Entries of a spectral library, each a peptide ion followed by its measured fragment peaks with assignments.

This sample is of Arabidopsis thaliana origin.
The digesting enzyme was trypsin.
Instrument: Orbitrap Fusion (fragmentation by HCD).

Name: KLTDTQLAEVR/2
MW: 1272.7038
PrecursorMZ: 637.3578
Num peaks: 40
129.1024 78
147.1133 8
159.0917 4
175.1192 16 y(1)
181.6352 7
197.1288 5 internal LT-H2O
197.1656 8
215.1395 26 internal LT
224.1767 8 b(2)-H2O
225.1596 5 b(2)-NH3
226.1193 5
242.1870 13 b(2)
243.1330 5
249.1230 4
261.1563 10
265.1200 8
274.1883 32 y(2)
275.1047 5
277.1195 6
419.2277 5
458.2609 10 b(4)
474.2666 12 y(4)
587.3508 13 y(5)
618.3395 13
628.3503 20 prec-H2O^2
673.3235 6
715.4073 14 y(6)
731.4030 7
738.3248 5
816.4567 44 y(7)
832.4530 14
931.4808 27 y(8)
981.4268 5
1000.5343 7 b(9)
1014.5191 8 y(9)-H2O
1031.5359 9
1032.5294 100 y(9)
1127.6024 5 y(10)-H2O
1145.6127 50 y(10)
1155.6003 4
Confidence in the match: 99%

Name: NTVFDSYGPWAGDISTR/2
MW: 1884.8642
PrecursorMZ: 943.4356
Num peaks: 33
108.3715 8
120.0803 15 immonium F
122.9983 11
129.1018 23
130.0853 12
141.1015 22
147.1126 17
169.0969 34
169.1336 23
174.4111 12
175.1190 13 y(1)
181.6335 85
198.0866 35 b(2)-H2O
216.0970 31 b(2)
255.1447 15
261.1558 28
265.4516 14
268.1638 20
283.1411 47
297.1567 29 b(3)-H2O
315.1645 29 b(3)
333.4352 17
390.1986 20
406.0793 15
476.2833 30 y(4)
648.3262 25 y(6)
1002.5024 58 y(9)
1059.5195 100 y(10)
1222.5742 29 y(11)
1309.6212 46 y(12)
1424.6577 36 y(13)
1571.6987 39 y(14)
1890.6626 17
Confidence in the match: 99%

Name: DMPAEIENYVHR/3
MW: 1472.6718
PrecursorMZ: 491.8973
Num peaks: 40
102.0547 6 immonium E
104.0526 5 immonium M
136.0754 26 immonium Y
141.1019 31 internal PA-CO
153.0655 11
159.0585 6
169.0969 41 internal PA
171.0761 100
173.0919 6 internal AE-CO
175.1188 28 y(1)
201.0868 11 internal AE
215.1390 12 internal EI-CO
219.0797 94 a(2)
243.1333 7 internal EI
247.0744 12 b(2)
295.1517 5 y(2)-NH3
298.1399 58 internal PAE
312.1779 43 y(2)
383.2289 10
404.2005 11
409.8761 17 y(10)^3
411.2422 41 y(3)
465.7439 7 y(7)^2
512.7453 5
521.2581 8 y(8)-H2O^2
530.2645 7 y(8)^2
540.2661 12 internal PAEIE
565.7828 14 y(9)^2
574.3090 22 y(4)
614.3088 31 y(10)^2
654.3079 14 internal PAEIEN
688.3519 35 y(5)
799.3838 6 y(6)-H2O
800.3640 11 y(6)-NH3
817.3919 65 y(6)
930.4767 41 y(7)
1041.5073 6 y(8)-H2O
1042.4967 5 y(8)-NH3
1059.5190 35 y(8)
1130.5554 31 y(9)
Confidence in the match: 99%

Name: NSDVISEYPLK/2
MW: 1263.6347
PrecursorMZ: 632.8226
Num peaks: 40
87.0550 8 a(1)
88.0390 9 immonium D
110.0710 10
129.1021 8 y(1)-H2O
147.1125 17 y(1)
157.0603 16
174.0870 33 a(2)
183.1489 9 internal PL-CO
184.0714 12 b(2)-H2O
185.0554 16 b(2)-NH3
200.1390 10
202.0820 94 b(2)
211.1438 9 internal PL
260.1964 10 y(2)
299.0984 17 b(3)-H2O
300.0831 14 b(3)-NH3
302.1341 7 internal SDV
317.1091 65 b(3)
325.7221 18
357.2492 100 y(3)
388.1834 11 a(4)
399.1535 8 b(4)-NH3
407.1824 16
416.1770 19 b(4)
425.7748 15
432.7821 15
435.1777 73
520.3107 26 y(4)
521.3154 29
526.3248 10
533.3315 11
548.2624 15
650.3563 7
736.3857 46 y(6)
737.3889 71
849.4701 37 y(7)
850.4723 85
949.5411 35
1064.5657 39
1161.5797 16
Confidence in the match: 99%